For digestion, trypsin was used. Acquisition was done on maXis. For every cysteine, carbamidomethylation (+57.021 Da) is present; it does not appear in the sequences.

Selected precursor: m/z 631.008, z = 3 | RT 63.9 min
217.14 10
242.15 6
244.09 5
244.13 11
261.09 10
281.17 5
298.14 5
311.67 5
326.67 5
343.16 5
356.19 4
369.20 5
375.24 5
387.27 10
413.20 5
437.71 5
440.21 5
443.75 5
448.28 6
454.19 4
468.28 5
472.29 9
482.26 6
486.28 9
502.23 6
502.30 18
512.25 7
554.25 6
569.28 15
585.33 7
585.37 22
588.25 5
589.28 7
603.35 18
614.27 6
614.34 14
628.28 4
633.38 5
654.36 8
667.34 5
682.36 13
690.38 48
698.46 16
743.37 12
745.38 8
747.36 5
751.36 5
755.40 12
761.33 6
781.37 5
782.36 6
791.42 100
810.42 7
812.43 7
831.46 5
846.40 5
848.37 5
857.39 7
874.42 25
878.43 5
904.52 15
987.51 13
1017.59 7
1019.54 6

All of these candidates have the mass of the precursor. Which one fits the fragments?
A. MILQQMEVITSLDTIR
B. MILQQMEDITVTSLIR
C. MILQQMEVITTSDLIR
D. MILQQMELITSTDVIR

Best fit: D
The number of matched b and y ions is 5 for A, 5 for B, 6 for C and 12 for D.

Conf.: 0.99
Labelled peaks: 387.27 [y3], 502.30 [y4], 603.35 [y5], 690.38 [y6], 791.42 [y7], 904.52 [y8], 1017.59 [y9], 486.28 [b4], 614.34 [b5], 745.38 [b6], 874.42 [b7], 987.51 [b8], 585.33 [y5-18], 443.75 [y8-18^2], 857.39 [b7-17], 217.14 [a2], 242.15 [internal-LQ], 261.09 [internal-ME]